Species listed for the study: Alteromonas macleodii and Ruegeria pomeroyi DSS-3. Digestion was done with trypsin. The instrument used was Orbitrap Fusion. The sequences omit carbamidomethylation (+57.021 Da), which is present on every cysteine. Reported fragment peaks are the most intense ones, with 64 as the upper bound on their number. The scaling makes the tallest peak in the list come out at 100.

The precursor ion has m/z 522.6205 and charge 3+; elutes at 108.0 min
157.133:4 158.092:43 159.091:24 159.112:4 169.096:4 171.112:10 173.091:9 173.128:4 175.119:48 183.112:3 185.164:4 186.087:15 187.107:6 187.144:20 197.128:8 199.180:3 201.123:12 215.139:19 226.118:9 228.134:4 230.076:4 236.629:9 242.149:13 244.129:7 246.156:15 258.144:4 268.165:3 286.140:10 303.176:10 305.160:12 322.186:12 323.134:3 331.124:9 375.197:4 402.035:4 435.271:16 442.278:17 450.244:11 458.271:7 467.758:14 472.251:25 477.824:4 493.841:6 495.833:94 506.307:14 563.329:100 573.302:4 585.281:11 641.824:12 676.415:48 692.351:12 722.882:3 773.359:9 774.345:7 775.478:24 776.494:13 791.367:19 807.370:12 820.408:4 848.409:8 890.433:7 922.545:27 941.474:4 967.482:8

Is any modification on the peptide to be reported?
None to report.

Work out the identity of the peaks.
175.119 y1
322.186 y2
435.271 y3
506.307 y4
563.329 y5
676.415 y6
775.478 y7
922.545 y8
186.087 b2
791.367 b7
890.433 b8
305.160 y2-17
773.359 b7-18
774.345 b7-17
158.092 a2
171.112 int IG
173.091 int AT
230.076 int ND
242.149 int IGA
244.129 int DK
331.124 int TND

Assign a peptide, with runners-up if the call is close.
NATNDKFVIGALFR [99%]

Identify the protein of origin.
Lipoprotein, putative (SPO2738, Q5LPW1, Ruegeria pomeroyi), residues 99 to 112.

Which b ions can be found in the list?
b2, b7 and b8.